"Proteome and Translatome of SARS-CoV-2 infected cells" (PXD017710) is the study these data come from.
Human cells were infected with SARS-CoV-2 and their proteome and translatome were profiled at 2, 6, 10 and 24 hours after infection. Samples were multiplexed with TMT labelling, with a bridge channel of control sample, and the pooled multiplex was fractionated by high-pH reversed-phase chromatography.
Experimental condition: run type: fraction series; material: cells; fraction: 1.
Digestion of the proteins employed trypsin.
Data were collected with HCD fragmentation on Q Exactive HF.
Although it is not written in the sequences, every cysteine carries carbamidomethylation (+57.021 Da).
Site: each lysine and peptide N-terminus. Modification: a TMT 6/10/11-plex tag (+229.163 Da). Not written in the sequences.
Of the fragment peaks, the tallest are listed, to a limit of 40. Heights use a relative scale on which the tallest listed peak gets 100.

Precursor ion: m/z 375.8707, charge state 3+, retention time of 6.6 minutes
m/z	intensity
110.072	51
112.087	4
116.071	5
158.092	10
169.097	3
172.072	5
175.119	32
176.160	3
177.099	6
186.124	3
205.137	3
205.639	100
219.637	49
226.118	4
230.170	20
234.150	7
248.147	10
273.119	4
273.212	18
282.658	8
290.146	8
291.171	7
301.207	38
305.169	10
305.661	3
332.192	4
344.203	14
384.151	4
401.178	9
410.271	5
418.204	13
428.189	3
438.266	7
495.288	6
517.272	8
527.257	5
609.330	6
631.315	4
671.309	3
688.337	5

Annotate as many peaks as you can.
m/z 175.12: y1 +R
m/z 290.15: y2 +D
m/z 418.20: y3 +Q
m/z 517.27: y4 +V
m/z 631.32: y5 +N
m/z 688.34: y6 +G
m/z 301.21: b1 +A
m/z 438.27: b2 +H
m/z 219.64: b2²⁺
m/z 495.29: b3 +G
m/z 248.15: b3²⁺
m/z 609.33: b4 +N
m/z 305.17: b4²⁺
m/z 158.09: y1-NH3
m/z 273.12: y2-NH3
m/z 401.18: y3-NH3
m/z 671.31: y6-NH3
m/z 273.21: a1
m/z 410.27: a2
m/z 172.07: int. GN
m/z 110.07: immonium H
m/z 112.09: immonium R-NH3
m/z 230.17: whole tag

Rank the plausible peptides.
AHGNVQDR
Confidence: 99%

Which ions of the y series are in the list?
y1, y2, y3, y4, y5 and y6.

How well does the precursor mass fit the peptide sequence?
Calculated m/z 375.8703 implies an error of +1.2 ppm.

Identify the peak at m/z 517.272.
Ion y4 is the peak at m/z 517.272: the last 4 residues (VQDR), charge 1+.

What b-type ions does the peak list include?
b1, b2, b3 and b4.